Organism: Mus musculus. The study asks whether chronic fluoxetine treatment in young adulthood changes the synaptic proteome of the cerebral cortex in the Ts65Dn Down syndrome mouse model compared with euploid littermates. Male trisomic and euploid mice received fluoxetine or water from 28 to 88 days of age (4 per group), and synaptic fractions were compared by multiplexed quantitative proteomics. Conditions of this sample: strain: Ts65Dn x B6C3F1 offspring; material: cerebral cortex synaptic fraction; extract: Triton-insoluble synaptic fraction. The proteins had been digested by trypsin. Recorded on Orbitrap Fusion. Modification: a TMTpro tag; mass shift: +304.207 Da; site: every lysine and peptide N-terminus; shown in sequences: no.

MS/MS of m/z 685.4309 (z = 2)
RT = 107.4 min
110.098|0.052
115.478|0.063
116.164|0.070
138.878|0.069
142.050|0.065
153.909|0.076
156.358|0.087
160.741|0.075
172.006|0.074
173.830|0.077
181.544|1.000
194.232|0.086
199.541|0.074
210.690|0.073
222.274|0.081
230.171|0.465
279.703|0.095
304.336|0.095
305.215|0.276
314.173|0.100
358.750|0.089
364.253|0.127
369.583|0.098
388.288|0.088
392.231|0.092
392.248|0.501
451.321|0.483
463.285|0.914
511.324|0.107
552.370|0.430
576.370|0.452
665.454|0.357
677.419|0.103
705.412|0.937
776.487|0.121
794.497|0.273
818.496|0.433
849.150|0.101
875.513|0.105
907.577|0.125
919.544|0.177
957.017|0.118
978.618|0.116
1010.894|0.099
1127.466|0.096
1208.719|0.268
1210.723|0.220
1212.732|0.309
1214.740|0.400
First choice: SAIELTK 99%
PTMs: only the fixed ones | Elemental formula: C49[13C]14H110N10[15N]4O18 | Mass error: -0.1 ppm | Matched intensity: 55% | Bonds covered: 6 of 6 | Protein: Engulfment and cell motility protein 2 (Elmo2, Q8BHL5) | Residues: 421-427 | Organism: Mus musculus | Order taken from the database: none
Annotated peaks:
110.098|0.052 "?"
115.478|0.063 "?"
116.164|0.070 "?"
138.878|0.069 "?"
142.050|0.065 "?"
153.909|0.076 "?"
156.358|0.087 "?"
160.741|0.075 "?"
172.006|0.074 "?"
173.830|0.077 "?"
181.544|1.000 "?"
194.232|0.086 "?"
199.541|0.074 "?"
210.690|0.073 "?"
222.274|0.081 "?"
230.171|0.465 "?"
279.703|0.095 "?"
304.336|0.095 "?"
305.215|0.276 "whole tag"
314.173|0.100 "int. AIE"
358.750|0.089 "?"
364.253|0.127 "a1"
369.583|0.098 "?"
388.288|0.088 "?"
392.231|0.092 "?"
392.248|0.501 "b1"
451.321|0.483 "y1"
463.285|0.914 "b2"
511.324|0.107 "?"
552.370|0.430 "y2"
576.370|0.452 "b3"
665.454|0.357 "y3"
677.419|0.103 "a4"
705.412|0.937 "b4"
776.487|0.121 "y4-H2O"
794.497|0.273 "y4"
818.496|0.433 "b5"
849.150|0.101 "?"
875.513|0.105 "?"
907.577|0.125 "y5"
919.544|0.177 "b6"
957.017|0.118 "?"
978.618|0.116 "y6"
1010.894|0.099 "?"
1127.466|0.096 "?"
1208.719|0.268 "?"
1210.723|0.220 "?"
1212.732|0.309 "?"
1214.740|0.400 "?"